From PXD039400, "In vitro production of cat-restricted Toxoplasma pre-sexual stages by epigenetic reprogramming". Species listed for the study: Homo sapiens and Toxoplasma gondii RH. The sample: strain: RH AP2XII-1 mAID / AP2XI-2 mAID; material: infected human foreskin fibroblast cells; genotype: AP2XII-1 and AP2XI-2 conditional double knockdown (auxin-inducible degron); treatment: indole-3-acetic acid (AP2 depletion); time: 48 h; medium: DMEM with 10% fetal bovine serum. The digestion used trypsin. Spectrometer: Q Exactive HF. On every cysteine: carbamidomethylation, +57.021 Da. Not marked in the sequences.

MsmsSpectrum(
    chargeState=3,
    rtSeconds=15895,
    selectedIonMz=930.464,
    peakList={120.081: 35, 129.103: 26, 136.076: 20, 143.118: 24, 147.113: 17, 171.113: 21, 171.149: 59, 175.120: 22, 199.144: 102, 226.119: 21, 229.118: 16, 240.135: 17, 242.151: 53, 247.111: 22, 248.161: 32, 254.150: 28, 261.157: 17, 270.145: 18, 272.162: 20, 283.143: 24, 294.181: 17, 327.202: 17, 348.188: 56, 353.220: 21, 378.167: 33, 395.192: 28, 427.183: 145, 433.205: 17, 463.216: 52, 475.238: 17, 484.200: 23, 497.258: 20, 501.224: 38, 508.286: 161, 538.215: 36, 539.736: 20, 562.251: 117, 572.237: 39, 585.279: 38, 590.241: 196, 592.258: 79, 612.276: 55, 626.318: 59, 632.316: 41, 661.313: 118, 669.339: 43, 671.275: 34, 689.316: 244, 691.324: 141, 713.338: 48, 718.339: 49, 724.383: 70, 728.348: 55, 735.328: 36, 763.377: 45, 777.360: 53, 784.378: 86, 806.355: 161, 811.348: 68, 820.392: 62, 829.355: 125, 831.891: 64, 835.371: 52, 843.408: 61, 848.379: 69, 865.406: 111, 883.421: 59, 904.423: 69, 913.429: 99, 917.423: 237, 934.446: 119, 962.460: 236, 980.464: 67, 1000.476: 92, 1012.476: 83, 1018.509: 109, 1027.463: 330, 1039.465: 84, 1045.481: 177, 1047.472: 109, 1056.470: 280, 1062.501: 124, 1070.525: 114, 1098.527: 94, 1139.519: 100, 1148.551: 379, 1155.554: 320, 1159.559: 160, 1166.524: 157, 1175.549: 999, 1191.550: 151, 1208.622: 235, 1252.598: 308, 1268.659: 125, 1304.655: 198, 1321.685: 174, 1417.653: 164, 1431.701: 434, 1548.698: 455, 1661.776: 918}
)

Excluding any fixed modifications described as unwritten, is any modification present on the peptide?
No reportable modification.

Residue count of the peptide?
It contains 24 residues.

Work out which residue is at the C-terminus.
Lysine (K)

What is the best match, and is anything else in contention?
VVLQPDVDYVIDELEQKDVEDSNK
Posterior probability: 99%
Runners-up: none in contention

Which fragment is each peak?
- y1, 147.113
- y2, 261.157
- y3, 348.188
- y4, 463.216
- y5, 592.258
- y6, 691.324
- y7, 806.355
- y8, 934.446
- y9, 1062.501
- y10, 1191.550
- y11, 1304.655
- y13, 1548.698
- y14, 1661.776
- y16^2, 962.460
- y20^2, 1175.549
- b2, 199.144
- y1-H2O, 129.103
- y8-NH3, 917.423
- y9-NH3, 1045.481
- b20-NH3^2, 1155.554
- a2, 171.149
- internal QP, 226.119
- internal ID, 229.118
- internal LQ, 242.151
- internal VDY, 378.167
- internal PDVD, 427.183
- internal PDVDYV, 689.316
- immonium Y, 136.076

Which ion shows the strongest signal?
m/z 1175.549 is labelled y20^2, which refers to the last 20 residues (PDVDYVIDELEQKDVEDSNK), charge 2+.

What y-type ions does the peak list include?
y1, y2, y3, y4, y5, y6, y7, y8, y9, y10, y11, y13, y14, y16 and y20.